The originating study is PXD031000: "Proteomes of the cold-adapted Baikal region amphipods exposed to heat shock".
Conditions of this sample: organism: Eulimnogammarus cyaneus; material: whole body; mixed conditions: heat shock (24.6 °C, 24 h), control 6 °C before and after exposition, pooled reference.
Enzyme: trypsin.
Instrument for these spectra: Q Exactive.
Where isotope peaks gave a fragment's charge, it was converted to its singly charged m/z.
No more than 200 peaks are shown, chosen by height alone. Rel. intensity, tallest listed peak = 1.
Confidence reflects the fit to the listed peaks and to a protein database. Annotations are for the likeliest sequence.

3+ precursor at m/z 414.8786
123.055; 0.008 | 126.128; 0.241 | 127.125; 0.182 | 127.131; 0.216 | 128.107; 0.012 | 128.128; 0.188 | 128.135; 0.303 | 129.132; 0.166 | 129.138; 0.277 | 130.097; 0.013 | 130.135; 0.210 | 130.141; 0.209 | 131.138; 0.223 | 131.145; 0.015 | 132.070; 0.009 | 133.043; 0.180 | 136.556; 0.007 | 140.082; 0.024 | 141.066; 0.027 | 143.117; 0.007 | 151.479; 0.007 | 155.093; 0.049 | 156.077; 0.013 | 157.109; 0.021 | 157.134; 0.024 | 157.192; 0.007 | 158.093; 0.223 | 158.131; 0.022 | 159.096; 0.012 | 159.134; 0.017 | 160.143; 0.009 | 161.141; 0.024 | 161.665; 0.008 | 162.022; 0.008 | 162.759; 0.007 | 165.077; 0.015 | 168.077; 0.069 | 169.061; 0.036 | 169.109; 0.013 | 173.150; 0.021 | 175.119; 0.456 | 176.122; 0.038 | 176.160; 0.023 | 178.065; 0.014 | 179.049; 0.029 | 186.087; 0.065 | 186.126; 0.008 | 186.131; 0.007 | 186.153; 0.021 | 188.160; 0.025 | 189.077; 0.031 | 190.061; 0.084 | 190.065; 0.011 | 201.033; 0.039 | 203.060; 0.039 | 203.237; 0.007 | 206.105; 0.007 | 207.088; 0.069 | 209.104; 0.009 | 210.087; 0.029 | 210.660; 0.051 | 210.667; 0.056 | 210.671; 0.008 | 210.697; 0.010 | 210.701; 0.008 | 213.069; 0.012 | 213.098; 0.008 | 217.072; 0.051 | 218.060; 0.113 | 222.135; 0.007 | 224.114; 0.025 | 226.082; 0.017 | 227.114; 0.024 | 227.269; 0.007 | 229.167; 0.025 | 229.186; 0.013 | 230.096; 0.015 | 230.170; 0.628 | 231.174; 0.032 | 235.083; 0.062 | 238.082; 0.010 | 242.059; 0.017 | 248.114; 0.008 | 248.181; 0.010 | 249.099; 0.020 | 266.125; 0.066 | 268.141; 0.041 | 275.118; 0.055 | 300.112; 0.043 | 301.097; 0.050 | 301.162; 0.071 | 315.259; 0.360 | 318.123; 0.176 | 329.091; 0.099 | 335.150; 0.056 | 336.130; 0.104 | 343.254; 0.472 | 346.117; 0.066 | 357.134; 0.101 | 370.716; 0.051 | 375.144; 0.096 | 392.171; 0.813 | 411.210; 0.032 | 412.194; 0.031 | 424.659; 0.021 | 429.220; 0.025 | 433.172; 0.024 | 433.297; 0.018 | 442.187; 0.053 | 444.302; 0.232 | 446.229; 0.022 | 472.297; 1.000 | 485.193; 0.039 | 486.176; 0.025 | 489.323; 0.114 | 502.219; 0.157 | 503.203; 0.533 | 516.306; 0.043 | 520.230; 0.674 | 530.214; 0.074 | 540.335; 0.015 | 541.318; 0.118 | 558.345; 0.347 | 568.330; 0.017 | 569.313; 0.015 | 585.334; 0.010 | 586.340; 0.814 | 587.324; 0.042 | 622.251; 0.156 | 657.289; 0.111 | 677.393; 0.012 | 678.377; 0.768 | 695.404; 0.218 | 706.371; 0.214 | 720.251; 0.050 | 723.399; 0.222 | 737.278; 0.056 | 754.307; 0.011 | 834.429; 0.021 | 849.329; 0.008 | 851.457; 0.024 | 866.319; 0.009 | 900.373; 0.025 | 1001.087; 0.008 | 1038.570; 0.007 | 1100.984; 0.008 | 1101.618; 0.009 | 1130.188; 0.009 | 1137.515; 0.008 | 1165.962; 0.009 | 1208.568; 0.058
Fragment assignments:
126.128 → reporter ion
127.125 → reporter ion
127.131 → reporter ion
128.128 → reporter ion
128.135 → reporter ion
129.132 → reporter ion
129.138 → reporter ion
130.135 → reporter ion
130.141 → reporter ion
131.138 → reporter ion
131.145 → reporter ion
133.043 → imm(C(cam))
157.109 → y1-H2O
158.093 → y1-NH3
159.096 → y1-NH3 isotope
168.077 → y2(2+)
175.119 → y1
176.122 → y1 isotope
186.087 → int QG
190.065 → int GC(+57.02)-CO
218.060 → int GC(+57.02)
230.170 → whole tag
231.174 → whole tag isotope
266.125 → int HQ
315.259 → a1
318.123 → y2-NH3
335.150 → y2
343.254 → b1
346.117 → int QGC(+57.02)
375.144 → y3-NH3
392.171 → y3
444.302 → a2
446.229 → b6-NH3(2+)
472.297 → b2
502.219 → y4-H2O
503.203 → y4-NH3
520.230 → y4
558.345 → a3
568.330 → b3-H2O
569.313 → b3-NH3
586.340 → b3
657.289 → y5
695.404 → a4
706.371 → b4-NH3
723.399 → b4
754.307 → y6-NH3
834.429 → b5-NH3
851.457 → b5
900.373 → y7
Shortlist:
1) (+229.16)-IENHQGC(+57.02)R, very high, 99%
Calculated monoisotopic mass: 1241.6138 Da; Mass error: +0.1 ppm; Share of listed intensity explained: 74%; Cleavages seen: 7 of 7; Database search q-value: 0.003; Measured neutral mass: 1241.614 Da